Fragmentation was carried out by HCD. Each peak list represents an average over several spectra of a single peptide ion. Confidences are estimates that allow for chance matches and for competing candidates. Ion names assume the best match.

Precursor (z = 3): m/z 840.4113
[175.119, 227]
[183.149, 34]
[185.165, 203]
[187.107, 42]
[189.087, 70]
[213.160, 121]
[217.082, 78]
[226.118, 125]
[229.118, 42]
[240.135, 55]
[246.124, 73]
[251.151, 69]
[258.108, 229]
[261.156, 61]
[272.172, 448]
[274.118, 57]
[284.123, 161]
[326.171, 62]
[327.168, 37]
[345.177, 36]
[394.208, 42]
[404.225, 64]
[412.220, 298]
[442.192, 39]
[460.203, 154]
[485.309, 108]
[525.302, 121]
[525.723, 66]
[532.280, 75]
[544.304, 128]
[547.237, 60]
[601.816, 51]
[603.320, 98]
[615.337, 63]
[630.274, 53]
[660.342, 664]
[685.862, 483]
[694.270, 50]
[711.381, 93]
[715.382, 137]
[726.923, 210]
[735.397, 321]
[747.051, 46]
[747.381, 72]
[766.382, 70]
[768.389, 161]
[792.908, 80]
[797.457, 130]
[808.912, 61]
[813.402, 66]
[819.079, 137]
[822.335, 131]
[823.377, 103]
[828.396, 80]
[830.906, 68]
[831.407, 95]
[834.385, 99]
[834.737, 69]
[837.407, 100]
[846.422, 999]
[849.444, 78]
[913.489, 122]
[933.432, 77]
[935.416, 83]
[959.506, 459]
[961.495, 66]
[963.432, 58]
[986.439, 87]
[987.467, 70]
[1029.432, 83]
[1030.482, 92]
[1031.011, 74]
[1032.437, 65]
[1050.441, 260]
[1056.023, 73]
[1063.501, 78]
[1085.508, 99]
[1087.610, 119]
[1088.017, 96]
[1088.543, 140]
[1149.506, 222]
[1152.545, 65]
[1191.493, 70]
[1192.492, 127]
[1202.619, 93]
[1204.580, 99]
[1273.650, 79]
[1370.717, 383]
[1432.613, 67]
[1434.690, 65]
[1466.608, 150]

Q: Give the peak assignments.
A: 175.119 -> y1 +R, 404.225 -> y3 +TQ, 532.280 -> y4 +Q, 603.320 -> y5 +A, 660.342 -> y6 +G, 846.422 -> y7 +W, 959.506 -> y8 +L, 1087.610 -> y9 +K, 544.304 -> y9(2+), 1202.619 -> y10 +D, 601.816 -> y10(2+), 1273.650 -> y11 +A, 1370.717 -> y12 +P, 685.862 -> y12(2+), 735.397 -> y13(2+) +V, 792.908 -> y14(2+) +D, 849.444 -> y15(2+) +I, 913.489 -> y17(2+) +GA, 1088.017 -> y20(2+) +DSM[Oxidation], 768.389 -> y21(3+) +K, 217.082 -> b2 +SE, 345.177 -> b3 +K, 460.203 -> b4 +D, 547.237 -> b5 +S, 274.118 -> b5(2+), 694.270 -> b6 +M[Oxidation], 822.335 -> b8 +GA, 935.416 -> b9 +I, 1050.441 -> b10 +D, 525.723 -> b10(2+), 1149.506 -> b11 +V, 1432.613 -> b14 +PAD, 837.407 -> b16(2+) +KL, 1056.023 -> y20-CH4SO(2+), 327.168 -> b3-H2O, 442.192 -> b4-H2O, 630.274 -> b6-CH4SO, 986.439 -> b10-CH4SO, 1032.437 -> b10-H2O, 1085.508 -> b11-CH4SO, 189.087 -> a2, 819.079 -> precursor-CH4SO(3+), 834.737 -> precursor-NH3(3+), 229.118 -> ID internal, 284.123 -> PAD internal, 412.220 -> PADK internal, 525.302 -> PADKL internal, 711.381 -> PADKLW internal

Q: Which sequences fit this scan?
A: SEKDSM[Oxidation]GAIDVPADKLWGAQTQR (confidence 0.99)